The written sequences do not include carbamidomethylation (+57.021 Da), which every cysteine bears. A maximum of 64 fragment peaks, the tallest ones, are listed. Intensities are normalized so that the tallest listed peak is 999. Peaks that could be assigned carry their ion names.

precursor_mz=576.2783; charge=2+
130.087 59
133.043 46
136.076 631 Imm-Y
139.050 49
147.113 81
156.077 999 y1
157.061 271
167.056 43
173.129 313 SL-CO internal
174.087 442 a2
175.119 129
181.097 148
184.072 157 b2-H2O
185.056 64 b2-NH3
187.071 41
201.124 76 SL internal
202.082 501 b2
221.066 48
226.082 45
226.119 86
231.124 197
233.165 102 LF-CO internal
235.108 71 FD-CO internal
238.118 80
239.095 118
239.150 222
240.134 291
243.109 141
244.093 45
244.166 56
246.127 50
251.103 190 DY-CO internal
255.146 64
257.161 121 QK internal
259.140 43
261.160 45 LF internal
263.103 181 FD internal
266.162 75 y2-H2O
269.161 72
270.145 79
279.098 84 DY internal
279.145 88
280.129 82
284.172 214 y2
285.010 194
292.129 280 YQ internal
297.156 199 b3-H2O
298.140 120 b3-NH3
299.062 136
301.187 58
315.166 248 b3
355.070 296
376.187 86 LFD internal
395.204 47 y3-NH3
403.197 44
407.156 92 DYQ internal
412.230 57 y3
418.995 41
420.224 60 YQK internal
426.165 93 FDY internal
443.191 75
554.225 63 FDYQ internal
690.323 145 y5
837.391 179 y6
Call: NSLFDYQKH
Match confidence: almost certain, 99%
Elemental formula: C52H74N14O16
Theoretical neutral mass: 1150.5407 Da
Precursor mass error: +1.1 ppm
Share of listed intensity explained: 63%
Bond coverage: 6 of 8
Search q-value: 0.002
Specificity: one end was not made by the enzyme
Residues the ladder does not order: N1-S2, D5-Y6

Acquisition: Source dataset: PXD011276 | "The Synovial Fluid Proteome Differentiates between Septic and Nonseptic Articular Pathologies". The sample analysed here came from Equus caballus. Sample conditions: material: synovial fluid; health: osteoarthritis; extract: ProteoMiner low-abundance protein enrichment, on-bead tryptic digest. The proteins underwent trypsin digestion. The instrument in this experiment was Q Exactive.